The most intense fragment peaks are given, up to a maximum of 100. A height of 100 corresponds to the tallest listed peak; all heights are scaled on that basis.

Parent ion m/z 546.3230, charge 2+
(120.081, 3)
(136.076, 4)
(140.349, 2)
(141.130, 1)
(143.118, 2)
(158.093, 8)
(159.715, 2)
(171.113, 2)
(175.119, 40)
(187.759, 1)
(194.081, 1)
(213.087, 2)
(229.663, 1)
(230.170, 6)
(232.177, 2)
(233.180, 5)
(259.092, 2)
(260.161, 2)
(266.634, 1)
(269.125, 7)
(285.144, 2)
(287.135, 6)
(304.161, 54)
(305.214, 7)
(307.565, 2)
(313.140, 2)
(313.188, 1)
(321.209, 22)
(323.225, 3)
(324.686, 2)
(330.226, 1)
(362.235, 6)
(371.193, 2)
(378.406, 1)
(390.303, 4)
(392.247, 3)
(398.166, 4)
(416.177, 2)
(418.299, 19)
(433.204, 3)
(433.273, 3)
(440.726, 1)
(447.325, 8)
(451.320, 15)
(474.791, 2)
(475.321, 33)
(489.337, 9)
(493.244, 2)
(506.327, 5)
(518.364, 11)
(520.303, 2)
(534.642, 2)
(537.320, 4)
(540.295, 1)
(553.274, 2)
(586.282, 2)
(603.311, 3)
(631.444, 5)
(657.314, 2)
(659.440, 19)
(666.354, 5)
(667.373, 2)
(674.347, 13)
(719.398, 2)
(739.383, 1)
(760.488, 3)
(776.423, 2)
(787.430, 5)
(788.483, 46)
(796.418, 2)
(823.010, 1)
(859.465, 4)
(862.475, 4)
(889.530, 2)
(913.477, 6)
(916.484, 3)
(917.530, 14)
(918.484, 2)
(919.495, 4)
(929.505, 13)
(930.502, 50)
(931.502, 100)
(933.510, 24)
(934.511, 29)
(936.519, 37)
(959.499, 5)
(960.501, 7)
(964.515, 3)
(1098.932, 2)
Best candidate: (tmtpro)-LAGIEER [likely]
Precursor neutral mass: 1090.631 Da
Peaks accounted for:
y1: 175.12
y2: 304.16
y3: 433.20
y5: 603.31
y6: 674.35
b1: 418.30
b2: 489.34
b4: 659.44
b5: 788.48
b6: 917.53
y1-NH3: 158.09
y2-NH3: 287.14
y3-NH3: 416.18
y5-NH3: 586.28
y6-NH3: 657.31
a1: 390.30
a3: 518.36
a4: 631.44
a5: 760.49
a6: 889.53
p-H2O^2: 537.32
int(AGIE): 371.19
tag ion: 305.21

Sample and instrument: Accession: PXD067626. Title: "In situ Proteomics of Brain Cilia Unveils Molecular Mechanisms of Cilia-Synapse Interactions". This sample is of Mus musculus origin. The peptides come from proteins digested with trypsin. Fragmentation: HCD.